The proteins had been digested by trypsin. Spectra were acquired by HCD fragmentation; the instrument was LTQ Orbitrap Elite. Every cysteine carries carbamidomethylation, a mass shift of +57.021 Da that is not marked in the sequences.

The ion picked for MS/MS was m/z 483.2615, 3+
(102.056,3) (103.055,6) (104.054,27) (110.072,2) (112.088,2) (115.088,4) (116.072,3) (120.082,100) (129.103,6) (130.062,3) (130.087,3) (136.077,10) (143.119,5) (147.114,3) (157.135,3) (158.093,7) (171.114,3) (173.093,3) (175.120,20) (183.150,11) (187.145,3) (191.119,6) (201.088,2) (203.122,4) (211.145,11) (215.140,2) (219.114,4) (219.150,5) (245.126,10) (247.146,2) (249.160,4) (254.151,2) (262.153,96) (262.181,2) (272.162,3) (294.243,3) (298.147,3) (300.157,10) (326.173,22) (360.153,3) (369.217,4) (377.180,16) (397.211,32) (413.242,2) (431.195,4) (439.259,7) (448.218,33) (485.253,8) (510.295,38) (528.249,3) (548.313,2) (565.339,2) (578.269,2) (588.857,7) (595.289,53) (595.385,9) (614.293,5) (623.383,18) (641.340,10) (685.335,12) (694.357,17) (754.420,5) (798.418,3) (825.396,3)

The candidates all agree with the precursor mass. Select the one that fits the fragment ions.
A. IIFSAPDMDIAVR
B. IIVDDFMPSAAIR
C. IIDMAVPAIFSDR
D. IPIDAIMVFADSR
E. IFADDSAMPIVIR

D

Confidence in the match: 0.99
Peak identities: 104.054 is immonium M | 112.088 is immonium R-NH3 | 120.082 is immonium F | 158.093 is y1-NH3 | 175.120 is y1 | 183.150 is a2 | 191.119 is internal-FA-CO | 211.145 is b2 | 219.114 is internal-FA | 219.150 is internal-VF-CO | 245.126 is y2-NH3 | 247.146 is internal-VF | 262.153 is y2 | 298.147 is y5^2 | 300.157 is internal-IDA | 326.173 is internal-PID | 360.153 is y3-NH3 | 377.180 is y3 | 397.211 is internal-PIDA | 413.242 is internal-IDAI | 431.195 is y4-NH3 | 439.259 is b4 | 448.218 is y4 | 510.295 is b5 | 595.289 is y5 | 595.385 is a6 | 623.383 is b6 | 641.340 is internal-PIDAIM | 694.357 is y6 | 754.420 is b7 | 825.396 is y7